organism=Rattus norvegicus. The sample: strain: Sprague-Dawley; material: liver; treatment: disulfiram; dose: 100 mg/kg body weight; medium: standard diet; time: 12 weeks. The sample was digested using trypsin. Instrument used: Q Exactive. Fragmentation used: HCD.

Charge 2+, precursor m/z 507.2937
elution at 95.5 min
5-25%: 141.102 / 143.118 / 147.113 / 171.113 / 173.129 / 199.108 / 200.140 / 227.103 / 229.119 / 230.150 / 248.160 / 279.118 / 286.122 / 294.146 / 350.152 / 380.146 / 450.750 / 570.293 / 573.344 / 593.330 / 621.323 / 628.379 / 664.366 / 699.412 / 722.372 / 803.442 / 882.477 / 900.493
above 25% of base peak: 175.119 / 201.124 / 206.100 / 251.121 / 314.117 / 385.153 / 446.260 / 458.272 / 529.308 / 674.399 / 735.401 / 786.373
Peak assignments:
175.119 → y1
674.399 → y5
803.442 → y6
900.493 → y7
450.750 → y7++
882.477 → y7-H2O
Best match: IPQ(deam)TVLWR
Confidence: 0.99
Molecular formula: C48H76N12O12
Share of listed intensity explained: 14%
Measured neutral mass: 1012.573 Da
Order not shown by the fragments: T4-W7